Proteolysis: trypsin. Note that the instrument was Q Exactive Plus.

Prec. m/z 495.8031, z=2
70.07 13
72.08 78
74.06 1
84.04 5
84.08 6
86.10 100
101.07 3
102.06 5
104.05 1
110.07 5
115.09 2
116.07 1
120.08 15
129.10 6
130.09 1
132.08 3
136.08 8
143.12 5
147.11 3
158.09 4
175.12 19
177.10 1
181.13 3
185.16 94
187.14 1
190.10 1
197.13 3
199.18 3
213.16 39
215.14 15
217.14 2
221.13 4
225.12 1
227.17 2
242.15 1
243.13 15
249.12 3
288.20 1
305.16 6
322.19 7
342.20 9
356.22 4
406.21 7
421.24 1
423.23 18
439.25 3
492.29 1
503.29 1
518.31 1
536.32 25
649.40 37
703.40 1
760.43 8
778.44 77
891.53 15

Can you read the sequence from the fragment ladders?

With m/z 495.8031 and charge 2+, the precursor has a neutral mass of 989.592 Da.

Beginning at water plus a proton (19.018), read the y ions from the C-terminus:
y1 175.12: +156.10 = R
y2 322.19: +147.07 = F
y3 423.23: +101.04 = T
y4 536.32: +113.09 = L/I
y5 649.40: +113.08 = L/I
y6 778.44: +129.04 = E
y7 891.53: +113.09 = L/I
From the final y ion to the whole peptide (MH+): 99.07 = V

b-ion ladder, read starting at the N-terminus, from a single proton (1.007):
b2 213.16: +212.15 = a gap that fits L/I + V (order open)
b3 342.20: +129.04 = E

Peptide matched to the spectrum: VLELLTFR, computed mass 989.591 Da. The mass differences alone cannot distinguish L from I.

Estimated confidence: almost certain
Labelled peaks: 72.08 is imm(V), 74.06 is imm(T), 84.04 is imm(E-H2O), 86.10 is imm(L/I), 102.06 is imm(E), 120.08 is imm(F), 158.09 is y(1)-NH3, 175.12 is y(1), 185.16 is a(2), 187.14 is LT-CO internal, 197.13 is LT-H2O internal, 199.18 is LL-CO internal, 213.16 is b(2), 215.14 is LT internal, 221.13 is TF-CO internal, 225.12 is LE-H2O internal, 227.17 is LL internal, 243.13 is LE internal, 249.12 is TF internal, 305.16 is y(2)-NH3, 322.19 is y(2), 342.20 is b(3), 356.22 is LEL internal, 406.21 is y(3)-NH3, 423.23 is y(3), 518.31 is y(4)-H2O, 536.32 is y(4), 649.40 is y(5), 760.43 is y(6)-H2O, 778.44 is y(6), 891.53 is y(7)